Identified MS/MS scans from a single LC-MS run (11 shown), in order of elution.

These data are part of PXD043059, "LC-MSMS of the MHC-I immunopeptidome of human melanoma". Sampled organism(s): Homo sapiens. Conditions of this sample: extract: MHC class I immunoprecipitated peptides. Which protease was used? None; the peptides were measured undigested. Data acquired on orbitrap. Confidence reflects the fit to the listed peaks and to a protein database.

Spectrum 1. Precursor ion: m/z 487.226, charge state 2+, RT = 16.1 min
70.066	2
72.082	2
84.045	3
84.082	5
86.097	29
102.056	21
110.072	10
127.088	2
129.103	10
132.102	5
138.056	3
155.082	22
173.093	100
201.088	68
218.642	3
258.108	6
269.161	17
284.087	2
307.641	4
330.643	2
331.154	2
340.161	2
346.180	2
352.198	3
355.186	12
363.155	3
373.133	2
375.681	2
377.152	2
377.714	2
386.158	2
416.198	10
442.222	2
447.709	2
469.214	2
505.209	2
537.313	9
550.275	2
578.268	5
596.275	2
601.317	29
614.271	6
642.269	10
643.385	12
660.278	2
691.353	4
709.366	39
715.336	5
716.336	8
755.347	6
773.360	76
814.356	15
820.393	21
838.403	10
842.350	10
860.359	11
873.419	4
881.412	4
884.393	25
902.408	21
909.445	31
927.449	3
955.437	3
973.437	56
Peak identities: 132.102 [y1], 269.161 [y2], 416.198 [y3], 601.317 [y5], 716.336 [y6], 773.360 [y7], 902.408 [y8], 201.088 [b2], 258.108 [b3], 373.133 [b4], 842.350 [b8], 352.198 [y3-CH4SO], 537.313 [y5-CH4SO], 709.366 [y7-CH4SO], 755.347 [y7-H2O], 838.403 [y8-CH4SO], 884.393 [y8-H2O], 173.093 [a2], 814.356 [a8], 84.045 [immonium E-H2O], 84.082 [immonium K-NH3], 86.097 [immonium L/I], 102.056 [immonium E], 110.072 [immonium H]
Shortlist:
1. AEGDGKM[+15.9949]HI (0.99)
Formula: C39H64N12O15S; Protein match: Metalloproteinase inhibitor 2 (TIMP2, P16035); Protein positions: 116-124; Measured neutral mass: 972.437 Da; Order taken from the database: G5-K6

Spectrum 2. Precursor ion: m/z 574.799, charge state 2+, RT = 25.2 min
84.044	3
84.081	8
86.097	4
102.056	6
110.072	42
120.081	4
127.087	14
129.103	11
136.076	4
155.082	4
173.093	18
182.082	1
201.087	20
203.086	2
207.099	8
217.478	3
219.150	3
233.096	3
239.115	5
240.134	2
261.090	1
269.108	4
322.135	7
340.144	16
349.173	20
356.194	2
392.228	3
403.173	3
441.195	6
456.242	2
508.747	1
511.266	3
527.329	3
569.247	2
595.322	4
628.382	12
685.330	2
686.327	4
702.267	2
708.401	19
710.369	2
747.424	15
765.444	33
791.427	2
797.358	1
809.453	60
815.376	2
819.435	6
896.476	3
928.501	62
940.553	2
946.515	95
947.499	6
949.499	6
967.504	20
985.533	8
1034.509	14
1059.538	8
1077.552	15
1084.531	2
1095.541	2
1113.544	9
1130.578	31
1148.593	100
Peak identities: 182.082 [y1], 595.322 [y4], 708.401 [y5], 809.453 [y6], 946.515 [y7], 1077.552 [y8], 203.086 [b2], 340.144 [b3], 441.195 [b4], 710.369 [b6], 967.504 [b8], 928.501 [y7-H2O], 1059.538 [y8-H2O], 322.135 [b3-H2O], 949.499 [b8-H2O], 1148.593 [prec], 239.115 [internal HT], 269.108 [internal MH], 527.329 [internal LREK], 84.044 [immonium E-H2O], 84.081 [immonium K-NH3], 86.097 [immonium L/I], 102.056 [immonium E], 110.072 [immonium H], 136.076 [immonium Y]
Shortlist:
1. AMHTLREKY (0.99)
Formula: C50H81N15O14S; Protein match: Probable JmjC domain-containing histone demethylation protein 2C (JMJD1C, Q15652); Protein positions: 1919-1927; Measured neutral mass: 1147.583 Da; Order taken from the database: E7-K8

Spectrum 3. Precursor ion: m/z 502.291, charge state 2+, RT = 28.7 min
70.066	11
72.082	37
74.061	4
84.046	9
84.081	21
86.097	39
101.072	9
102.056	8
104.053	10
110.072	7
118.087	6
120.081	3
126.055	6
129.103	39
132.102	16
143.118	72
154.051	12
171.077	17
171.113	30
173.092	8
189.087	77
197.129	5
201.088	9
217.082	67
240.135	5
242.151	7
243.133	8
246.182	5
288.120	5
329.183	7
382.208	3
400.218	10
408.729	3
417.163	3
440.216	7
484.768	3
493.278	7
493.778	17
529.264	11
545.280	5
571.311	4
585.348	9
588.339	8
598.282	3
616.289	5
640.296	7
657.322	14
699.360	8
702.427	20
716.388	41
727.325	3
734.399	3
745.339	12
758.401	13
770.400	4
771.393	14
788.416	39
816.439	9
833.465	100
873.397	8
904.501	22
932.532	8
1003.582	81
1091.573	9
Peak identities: 118.087 [y1], 246.182 [y2], 702.427 [y6], 833.465 [y7], 932.532 [y8], 171.113 [b2], 758.401 [b7], 816.439 [y7-NH3], 408.729 [y7-NH3²⁺], 143.118 [a2], 493.278 [prec-H2O²⁺], 493.778 [prec-NH3²⁺], 72.082 [immonium V], 84.081 [immonium K-NH3], 104.053 [immonium M]
Shortlist:
1. AVMSRVNKV (0.99)
Formula: C42H78N14O12S; Protein match: Translation initiation factor eIF2B subunit beta (EIF2B2, P49770); Protein positions: 224-232; Measured neutral mass: 1002.567 Da; Order taken from the database: S4-N7
Likely also present: SEAEKAEQI (2+), giving 132.102 [y1], 217.082 [b2], 288.120 [b3], 417.163 [b4], 588.339 [y5], 745.339 [b7], 788.416 [y7], 873.397 [b8]

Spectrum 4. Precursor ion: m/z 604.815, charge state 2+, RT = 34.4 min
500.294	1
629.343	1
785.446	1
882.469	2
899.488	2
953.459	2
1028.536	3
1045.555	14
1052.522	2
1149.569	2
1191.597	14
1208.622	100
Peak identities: 953.459 [y7], 1052.522 [y8], 629.343 [b5], 785.446 [b6], 899.488 [b7], 882.469 [b7-NH3], 1208.622 [prec]
Shortlist:
1. RVLMERNQY (0.90)
Formula: C51H85N17O15S; Measured neutral mass: 1207.615 Da; Order taken from the database: L3-E5, Q8-Y9

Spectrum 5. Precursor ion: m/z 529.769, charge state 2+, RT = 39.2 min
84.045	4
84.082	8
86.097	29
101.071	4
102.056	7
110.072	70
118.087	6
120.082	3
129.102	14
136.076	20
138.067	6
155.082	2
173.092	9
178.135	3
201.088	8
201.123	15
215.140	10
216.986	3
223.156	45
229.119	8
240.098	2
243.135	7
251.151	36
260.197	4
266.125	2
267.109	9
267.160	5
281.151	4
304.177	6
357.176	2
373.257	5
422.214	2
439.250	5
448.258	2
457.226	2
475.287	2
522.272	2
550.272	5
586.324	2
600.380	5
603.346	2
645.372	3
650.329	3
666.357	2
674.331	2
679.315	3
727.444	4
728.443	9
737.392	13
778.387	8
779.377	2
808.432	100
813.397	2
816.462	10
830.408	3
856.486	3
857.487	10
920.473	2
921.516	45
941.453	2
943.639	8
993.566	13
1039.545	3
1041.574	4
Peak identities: 118.087 [y1], 281.151 [y2], 674.331 [y5], 229.119 [b2], 522.272 [b5], 650.329 [b6], 778.387 [b7], 941.453 [b8], 813.397 [y7-NH3], 201.123 [a2], 422.214 [internal GVHQ], 84.045 [immonium E-H2O], 101.071 [immonium Q], 102.056 [immonium E], 110.072 [immonium H], 136.076 [immonium Y]
Shortlist:
1. VEGVHQQYV (0.99)
Formula: C47H71N13O15; Protein match: Vacuole membrane protein 1 (VMP1, Q96GC9); Protein positions: 95-103; Measured neutral mass: 1057.523 Da; Order taken from the database: V1-E2, G3-V4

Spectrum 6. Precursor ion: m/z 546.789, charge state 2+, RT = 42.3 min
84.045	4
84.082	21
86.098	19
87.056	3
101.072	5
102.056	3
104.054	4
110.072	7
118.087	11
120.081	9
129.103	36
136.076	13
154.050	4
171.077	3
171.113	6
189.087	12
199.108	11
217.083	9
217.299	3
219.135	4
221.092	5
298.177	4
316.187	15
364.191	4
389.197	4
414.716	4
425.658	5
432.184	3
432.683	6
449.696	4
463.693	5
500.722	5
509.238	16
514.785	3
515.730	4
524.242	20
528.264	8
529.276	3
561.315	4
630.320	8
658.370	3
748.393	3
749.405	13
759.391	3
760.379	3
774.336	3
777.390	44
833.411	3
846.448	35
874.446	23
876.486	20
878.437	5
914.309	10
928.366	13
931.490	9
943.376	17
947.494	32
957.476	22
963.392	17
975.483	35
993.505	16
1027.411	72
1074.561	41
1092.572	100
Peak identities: 118.087 [y1], 219.135 [y2], 316.187 [y3], 748.393 [y6], 876.486 [y7], 217.083 [b2], 630.320 [b5], 777.390 [b6], 389.197 [b6²⁺], 874.446 [b7], 975.483 [b8], 298.177 [y3-H2O], 759.391 [b6-H2O], 957.476 [b8-H2O], 189.087 [a2], 846.448 [a7], 947.494 [a8], 1092.572 [prec], 561.315 [internal KREF], 84.045 [immonium E-H2O], 84.082 [immonium K-NH3], 102.056 [immonium E], 120.081 [immonium F]
Shortlist:
1. SEKREFPTV (0.99)
Formula: C48H77N13O16; Protein match: UTP--glucose-1-phosphate uridylyltransferase (UGP2, Q16851); Protein positions: 419-427; Measured neutral mass: 1091.563 Da; Order taken from the database: S1-E2, R4-E5

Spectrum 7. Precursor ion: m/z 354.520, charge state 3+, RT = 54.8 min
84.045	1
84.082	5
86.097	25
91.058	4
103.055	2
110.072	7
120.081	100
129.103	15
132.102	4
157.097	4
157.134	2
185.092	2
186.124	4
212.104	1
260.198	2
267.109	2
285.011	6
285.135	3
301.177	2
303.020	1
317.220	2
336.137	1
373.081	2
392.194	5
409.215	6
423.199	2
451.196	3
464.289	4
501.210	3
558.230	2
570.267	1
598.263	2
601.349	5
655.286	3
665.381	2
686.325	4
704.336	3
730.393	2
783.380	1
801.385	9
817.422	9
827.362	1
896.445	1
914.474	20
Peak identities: 132.102 [y1], 260.198 [y2], 317.220 [y3], 464.289 [y4], 601.349 [y5], 301.177 [y5²⁺], 730.393 [y6], 817.422 [y7], 409.215 [y7²⁺], 914.474 [y8], 598.263 [b5], 570.267 [a5], 157.097 [internal PS-CO], 185.092 [internal PS], 186.124 [internal GK], 267.109 [internal EH], 285.135 [internal HF], 451.196 [internal PSEH], 501.210 [internal SEHF], 655.286 [internal PSEHFG], 84.045 [immonium E-H2O], 84.082 [immonium K-NH3], 86.097 [immonium L/I], 110.072 [immonium H], 120.081 [immonium F]
Shortlist:
1. FPSEHFGKL (0.99)
Formula: C51H72N12O13; Protein match: Equilibrative nucleobase transporter 1 (SLC43A3, Q8NBI5); Protein positions: 417-425; Measured neutral mass: 1060.538 Da; Order taken from the database: none

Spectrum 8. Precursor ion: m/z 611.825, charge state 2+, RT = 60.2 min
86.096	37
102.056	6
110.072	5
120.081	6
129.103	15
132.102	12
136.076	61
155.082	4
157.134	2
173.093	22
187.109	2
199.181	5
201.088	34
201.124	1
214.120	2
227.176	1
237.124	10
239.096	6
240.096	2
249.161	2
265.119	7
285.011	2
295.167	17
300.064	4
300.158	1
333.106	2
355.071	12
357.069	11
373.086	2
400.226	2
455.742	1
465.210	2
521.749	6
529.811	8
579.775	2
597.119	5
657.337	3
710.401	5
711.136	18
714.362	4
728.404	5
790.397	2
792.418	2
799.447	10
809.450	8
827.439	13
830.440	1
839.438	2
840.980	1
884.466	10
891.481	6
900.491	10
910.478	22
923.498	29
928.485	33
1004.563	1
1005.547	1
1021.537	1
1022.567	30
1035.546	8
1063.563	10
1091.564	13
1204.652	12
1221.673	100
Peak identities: 132.102 [y1], 295.167 [y2], 809.450 [y7], 923.498 [y8], 1022.567 [y9], 201.088 [b2], 300.158 [b3], 657.337 [b6], 714.362 [b7], 827.439 [b8], 928.485 [b9], 1091.564 [b10], 792.418 [y7-NH3], 1004.563 [y9-H2O], 1005.547 [y9-NH3], 910.478 [b9-H2O], 455.742 [b9-H2O²⁺], 173.093 [a2], 799.447 [a8], 900.491 [a9], 1063.563 [a10], 214.120 [internal VN], 237.124 [internal TY-CO], 265.119 [internal TY], 86.096 [immonium L/I], 102.056 [immonium E], 136.076 [immonium Y]
Shortlist:
1. AEVNSRGLTYI (0.99)
Formula: C53H87N15O18; Protein match: Sodium/potassium/calcium exchanger 5 (SLC24A5, Q71RS6); Protein positions: 431-441; Measured neutral mass: 1221.635 Da; Order taken from the database: A1-E2, S5-R6

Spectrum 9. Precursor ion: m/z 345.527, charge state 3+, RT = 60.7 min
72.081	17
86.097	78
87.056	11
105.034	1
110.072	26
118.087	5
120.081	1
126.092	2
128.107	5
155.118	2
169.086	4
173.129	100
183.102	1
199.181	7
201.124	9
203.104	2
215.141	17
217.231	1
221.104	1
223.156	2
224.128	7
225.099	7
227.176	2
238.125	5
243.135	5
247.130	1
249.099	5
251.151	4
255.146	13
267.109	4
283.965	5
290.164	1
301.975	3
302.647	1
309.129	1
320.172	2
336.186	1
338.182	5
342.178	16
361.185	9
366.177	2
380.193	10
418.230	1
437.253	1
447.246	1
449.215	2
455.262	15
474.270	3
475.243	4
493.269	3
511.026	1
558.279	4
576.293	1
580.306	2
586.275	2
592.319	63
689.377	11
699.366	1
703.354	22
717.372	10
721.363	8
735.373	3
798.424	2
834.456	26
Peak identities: 118.087 [y1], 255.146 [y2], 342.178 [y3], 455.262 [y4], 592.319 [y5], 721.363 [y6], 361.185 [y6²⁺], 834.456 [y7], 474.270 [y8²⁺], 201.124 [b2], 580.306 [b5], 437.253 [y4-H2O], 703.354 [y6-H2O], 173.129 [a2], 199.181 [internal LL-CO], 215.141 [internal LE-CO], 223.156 [internal HL-CO], 225.099 [internal SH], 227.176 [internal LL], 243.135 [internal LE], 249.099 [internal EH-H2O], 251.151 [internal HL], 267.109 [internal EH], 320.172 [internal HLS-H2O], 338.182 [internal HLS], 380.193 [internal LEH], 475.243 [internal HLSH], 72.081 [immonium V], 86.097 [immonium L/I], 110.072 [immonium H]
Shortlist:
1. SLLEHLSHV (0.99)
Formula: C46H75N13O14; Protein match: Eukaryotic translation initiation factor 2-alpha kinase 1 (EIF2AK1, Q9BQI3); Protein positions: 71-79; Measured neutral mass: 1033.559 Da; Order taken from the database: none

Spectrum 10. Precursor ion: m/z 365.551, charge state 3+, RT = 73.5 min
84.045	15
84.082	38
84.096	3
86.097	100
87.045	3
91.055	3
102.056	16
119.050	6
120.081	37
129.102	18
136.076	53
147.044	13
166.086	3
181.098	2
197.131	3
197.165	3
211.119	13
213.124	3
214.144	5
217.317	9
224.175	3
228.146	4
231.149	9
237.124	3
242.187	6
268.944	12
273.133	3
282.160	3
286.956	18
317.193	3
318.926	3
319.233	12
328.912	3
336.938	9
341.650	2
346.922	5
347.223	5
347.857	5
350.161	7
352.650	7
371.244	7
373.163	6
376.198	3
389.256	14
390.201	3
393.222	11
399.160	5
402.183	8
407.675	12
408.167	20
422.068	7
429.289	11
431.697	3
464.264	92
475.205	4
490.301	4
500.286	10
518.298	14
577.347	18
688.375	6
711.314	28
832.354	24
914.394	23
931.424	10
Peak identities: 166.086 [y1], 237.124 [y2], 393.222 [y3], 464.264 [y4], 577.347 [y5], 242.187 [b2], 389.256 [b3], 518.298 [b4], 376.198 [y3-NH3], 688.375 [y6-H2O], 224.175 [b2-H2O], 371.244 [b3-H2O], 500.286 [b4-H2O], 490.301 [a4], 228.146 [internal AR], 390.201 [internal LFE], 84.045 [immonium E-H2O], 84.082 [immonium K-NH3], 86.097 [immonium L/I], 102.056 [immonium E], 120.081 [immonium F]
Shortlist:
1. KLFELARAF (0.99)
Formula: C53H83N13O12; Protein match: CUE domain-containing protein 1 (CUEDC1, Q9NWM3); Protein positions: 318-326; Measured neutral mass: 1093.631 Da; Order taken from the database: K1-L2

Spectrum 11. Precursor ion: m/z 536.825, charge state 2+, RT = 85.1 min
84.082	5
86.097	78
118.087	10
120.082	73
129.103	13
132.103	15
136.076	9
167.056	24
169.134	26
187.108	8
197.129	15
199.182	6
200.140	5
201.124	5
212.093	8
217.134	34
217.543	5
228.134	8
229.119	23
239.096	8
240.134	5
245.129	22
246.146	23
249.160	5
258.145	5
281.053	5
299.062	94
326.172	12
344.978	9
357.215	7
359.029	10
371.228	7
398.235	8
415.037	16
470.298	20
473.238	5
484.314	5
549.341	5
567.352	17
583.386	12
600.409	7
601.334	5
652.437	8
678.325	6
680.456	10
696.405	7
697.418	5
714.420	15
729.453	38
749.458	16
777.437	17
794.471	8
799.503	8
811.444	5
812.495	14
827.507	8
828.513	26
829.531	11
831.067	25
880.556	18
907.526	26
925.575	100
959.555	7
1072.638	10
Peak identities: 132.103 [y1], 246.146 [y2], 600.409 [y5], 729.453 [y6], 828.513 [y7], 925.575 [y8], 245.129 [b2], 473.238 [b4], 601.334 [b5], 714.420 [b6], 827.507 [b7], 228.134 [y2-H2O], 229.119 [y2-NH3], 583.386 [y5-NH3], 696.405 [b6-H2O], 217.134 [a2], 1072.638 [prec], 169.134 [internal PV-CO], 197.129 [internal PV], 240.134 [internal EK-H2O], 258.145 [internal EK], 326.172 [internal PVE], 357.215 [internal VEK], 371.228 [internal EKI], 470.298 [internal VEKI], 484.314 [internal EKII], 567.352 [internal PVEKI], 84.082 [immonium K-NH3], 86.097 [immonium L/I], 120.082 [immonium F]
Shortlist:
1. FPVEKIINL (0.99)
Formula: C52H85N11O13; Protein match: Nuclear factor erythroid 2-related factor 2 (NFE2L2, Q16236); Protein positions: 468-476; Measured neutral mass: 1071.635 Da; Order taken from the database: none